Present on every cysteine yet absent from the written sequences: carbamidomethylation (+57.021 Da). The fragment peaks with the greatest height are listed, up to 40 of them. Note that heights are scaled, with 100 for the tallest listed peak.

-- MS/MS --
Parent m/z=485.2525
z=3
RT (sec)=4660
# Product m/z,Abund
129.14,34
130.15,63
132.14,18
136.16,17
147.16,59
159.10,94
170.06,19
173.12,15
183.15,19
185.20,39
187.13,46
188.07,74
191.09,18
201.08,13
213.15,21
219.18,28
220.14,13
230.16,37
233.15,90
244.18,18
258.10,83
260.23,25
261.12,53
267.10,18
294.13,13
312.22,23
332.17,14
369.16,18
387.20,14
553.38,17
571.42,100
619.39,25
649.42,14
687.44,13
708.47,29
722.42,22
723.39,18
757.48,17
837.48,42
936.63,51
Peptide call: MEAWVEHPTLLK
How sure: 0.99
Molecular formula: C67H104N16O18S; Calculated monoisotopic mass: 1452.7435 Da; Share of listed intensity explained: 52%; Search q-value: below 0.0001; Protein match: Aconitate hydratase B (AB1Y20_016560, A0AB34IB11); Measured neutral mass: 1452.736 Da; Order not shown by the fragments: M1-E2, P8-T9
Assignments: 147.16 [y1]; 260.23 [y2]; 187.13 [y3++]; 571.42 [y5]; 708.47 [y6]; 837.48 [y7]; 936.63 [y8]; 261.12 [b2]; 332.17 [b3]; 129.14 [y1-H2O]; 130.15 [y1-NH3]; 233.15 [a2]; 159.10 [Imm-W]

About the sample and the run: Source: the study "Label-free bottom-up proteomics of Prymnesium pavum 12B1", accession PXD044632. Taxon: Prymnesium parvum. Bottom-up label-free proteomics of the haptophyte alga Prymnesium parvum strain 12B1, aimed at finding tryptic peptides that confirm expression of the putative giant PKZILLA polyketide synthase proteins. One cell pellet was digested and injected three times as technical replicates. The sample: strain: 12B1; material: lyophilized cell pellet; extract: tryptic peptides (urea/SDS lysate). The proteins were cleaved with trypsin. Instrument: Orbitrap Fusion, HCD. The fragment scans are low resolution (about ±0.5 m/z).